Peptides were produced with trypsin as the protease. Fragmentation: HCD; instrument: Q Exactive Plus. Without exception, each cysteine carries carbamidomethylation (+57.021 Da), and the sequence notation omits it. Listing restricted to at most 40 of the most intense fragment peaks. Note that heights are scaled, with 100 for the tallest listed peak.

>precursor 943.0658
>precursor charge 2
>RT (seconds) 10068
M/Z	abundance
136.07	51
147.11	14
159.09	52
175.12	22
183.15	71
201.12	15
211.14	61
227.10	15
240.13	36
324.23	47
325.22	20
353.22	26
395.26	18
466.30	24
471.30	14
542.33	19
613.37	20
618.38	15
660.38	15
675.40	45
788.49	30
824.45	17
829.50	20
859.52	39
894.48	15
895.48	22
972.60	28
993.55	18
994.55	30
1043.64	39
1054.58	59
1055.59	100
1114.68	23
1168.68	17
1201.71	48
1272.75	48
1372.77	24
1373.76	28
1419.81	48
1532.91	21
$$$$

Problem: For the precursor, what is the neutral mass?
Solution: Computed: 1884.117 Da. Method: (m/z − 1.00728) × 2.

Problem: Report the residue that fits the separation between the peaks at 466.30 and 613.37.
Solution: The gap equals 147.07 and corresponds to phenylalanine (F), which has a residue mass of 147.07.

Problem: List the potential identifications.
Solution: {"AAPILFASAALALGSSLALK": 0.99}

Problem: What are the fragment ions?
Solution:
183.15  int(PI-28)
211.14  int(PI)
1419.81  y15
1201.71  y13
1272.75  y14
324.23  int(PIL)
675.40  y7
859.52  y9
1043.64  y11
240.13  b3
788.49  y8
972.60  y10
353.22  b4
466.30  b5
1114.68  y12
1532.91  y16
613.37  b6
325.22  a4
542.33  int(PILFA)
395.26  int(APIL)
618.38  y6
201.12  int(SL)
147.11  y1
471.30  int(PILF)

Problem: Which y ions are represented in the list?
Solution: y1, y6, y7, y8, y9, y10, y11, y12, y13, y14, y15 and y16.

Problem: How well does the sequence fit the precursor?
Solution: Calculated m/z 943.0615 implies an error of +4.6 ppm.

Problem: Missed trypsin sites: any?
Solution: Missed sites: 0.